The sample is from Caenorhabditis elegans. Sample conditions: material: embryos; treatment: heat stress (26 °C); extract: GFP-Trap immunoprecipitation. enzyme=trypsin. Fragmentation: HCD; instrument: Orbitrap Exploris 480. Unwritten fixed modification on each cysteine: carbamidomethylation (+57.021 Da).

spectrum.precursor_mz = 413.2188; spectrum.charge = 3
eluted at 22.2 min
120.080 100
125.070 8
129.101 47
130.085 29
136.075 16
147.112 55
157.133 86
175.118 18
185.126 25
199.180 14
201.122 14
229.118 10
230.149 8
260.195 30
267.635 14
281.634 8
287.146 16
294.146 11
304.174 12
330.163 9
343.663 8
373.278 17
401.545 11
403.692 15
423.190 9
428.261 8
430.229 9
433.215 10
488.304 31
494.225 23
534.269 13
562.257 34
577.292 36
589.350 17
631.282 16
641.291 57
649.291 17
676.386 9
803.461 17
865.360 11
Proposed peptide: FREESTDIIK [99%]
Elemental formula: C54H88N14O19
Theoretical neutral mass: 1236.6350 Da
Share of listed intensity explained: 55%
Bond coverage: 8 of 9
Taxon: Caenorhabditis elegans
Fragment matches:
120.080: Imm-F
129.101: y1-H2O
130.085: y1-NH3
147.112: y1
201.122: int DI-CO
229.118: int DI
260.195: y2
281.634: b4++
287.146: b2-NH3
304.174: b2
330.163: int TDI
373.278: y3
433.215: b3
488.304: y4
562.257: b4
589.350: y5
631.282: b5-H2O
649.291: b5
676.386: y6
865.360: b7